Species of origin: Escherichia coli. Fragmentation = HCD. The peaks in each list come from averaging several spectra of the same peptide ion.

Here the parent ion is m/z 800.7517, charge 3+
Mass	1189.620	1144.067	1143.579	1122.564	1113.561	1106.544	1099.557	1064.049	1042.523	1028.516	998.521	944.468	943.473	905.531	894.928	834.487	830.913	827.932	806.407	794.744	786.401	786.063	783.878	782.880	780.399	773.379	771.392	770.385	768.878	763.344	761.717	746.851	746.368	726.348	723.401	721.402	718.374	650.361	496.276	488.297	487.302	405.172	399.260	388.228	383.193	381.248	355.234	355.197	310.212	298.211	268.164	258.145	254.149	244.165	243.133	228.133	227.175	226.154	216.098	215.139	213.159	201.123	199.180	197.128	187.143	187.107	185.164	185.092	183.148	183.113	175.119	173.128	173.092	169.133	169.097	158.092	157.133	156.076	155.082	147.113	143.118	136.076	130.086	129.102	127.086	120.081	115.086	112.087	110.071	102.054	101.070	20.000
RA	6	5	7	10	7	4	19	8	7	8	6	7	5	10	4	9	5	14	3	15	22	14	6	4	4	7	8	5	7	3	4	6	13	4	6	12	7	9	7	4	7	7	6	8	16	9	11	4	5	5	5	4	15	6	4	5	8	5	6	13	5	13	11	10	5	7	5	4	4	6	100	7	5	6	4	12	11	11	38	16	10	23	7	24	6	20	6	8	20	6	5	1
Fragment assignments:
- E immonium, 102.054
- R-NH3 immonium, 112.087
- a(2), 127.086
- Y immonium, 136.076
- b(2), 155.082
- y(1)-NH3, 158.092
- y(1), 175.119
- a(3), 226.154
- b(3), 254.149
- internal-IAL, 298.211
- a(4), 355.197
- internal-GIAL, 355.234
- b(4), 383.193
- y(4), 388.228
- y(5), 487.302
- y(5) 13C, 488.297
- b(5), 496.276
- y(6), 650.361
- y(7), 721.402
- parent-H2O 3+, 794.744
- y(8), 834.487
- y(18)-NH3 2+, 894.928
- y(9), 905.531
- y(19)-NH3 2+, 944.468
- y(23)-NH3 2+, 1143.579
- y(23)-NH3 2+ 13C, 1144.067
Interpretation: PGVELVE(+43.99)PTSGNTGIALAYVAAAR
Assignment confidence: 90%
Modified residues: carboxylation on E7 | Formula: C105H170N28O36 | Monoisotopic mass: 2399.2333 Da | Share of listed intensity explained: 40% | Protein's organism: Escherichia coli | Order not fixed by the main ion series: P1-G2, V6-I15